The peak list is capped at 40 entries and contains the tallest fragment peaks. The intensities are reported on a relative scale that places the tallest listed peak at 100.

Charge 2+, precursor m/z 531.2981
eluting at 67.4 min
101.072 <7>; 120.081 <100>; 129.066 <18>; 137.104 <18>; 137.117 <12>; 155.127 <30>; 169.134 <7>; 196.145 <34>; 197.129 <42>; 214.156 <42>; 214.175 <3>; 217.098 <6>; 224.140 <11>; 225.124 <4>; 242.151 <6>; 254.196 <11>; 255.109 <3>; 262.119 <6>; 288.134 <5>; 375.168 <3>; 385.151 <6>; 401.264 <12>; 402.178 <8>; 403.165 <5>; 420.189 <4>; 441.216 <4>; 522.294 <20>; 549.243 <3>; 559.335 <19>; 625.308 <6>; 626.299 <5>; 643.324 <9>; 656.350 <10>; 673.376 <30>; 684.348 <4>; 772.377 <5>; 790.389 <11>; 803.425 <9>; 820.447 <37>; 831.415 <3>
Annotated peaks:
155.127,y_1 +K[+8.0142]
254.196,y_2 +V
401.264,y_3 +F
559.335,y_5 +GT
673.376,y_6 +N
820.447,y_7 +F
242.151,b_2 +QI
137.117,y_1-H2O
656.350,y_6-NH3
803.425,y_7-NH3
224.140,b_2-H2O
225.124,b_2-NH3
643.324,b_6-H2O
790.389,b_7-H2O
101.072,a_1
214.156,a_2
522.294,precursor-H2O²⁺
262.119,int FN
420.189,int FNGT
120.081,immonium F
Call: QIFNGTFVK[+8.0142]
Est. probability: 99%
Modifications: a heavy SILAC label on K9
Precursor error: +1.9 ppm
Bond coverage: 6 of 8
Protein match: Large ribosomal subunit protein uL30 (RPL7, P18124)
Residues: 116-124
Taxon: Homo sapiens
Measured neutral mass: 1060.582 Da

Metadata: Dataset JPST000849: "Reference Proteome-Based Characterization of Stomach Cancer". The sample derives from Homo sapiens. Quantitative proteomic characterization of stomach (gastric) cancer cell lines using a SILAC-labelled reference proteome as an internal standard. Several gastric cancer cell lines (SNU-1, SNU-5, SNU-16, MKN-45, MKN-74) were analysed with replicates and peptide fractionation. Recorded for this sample: strain: MKN-74; material: cells; health: stomach cancer; fraction: fraction 7. Digestion: trypsin. For these measurements the instrument was Q Exactive and fragmentation was done by HCD.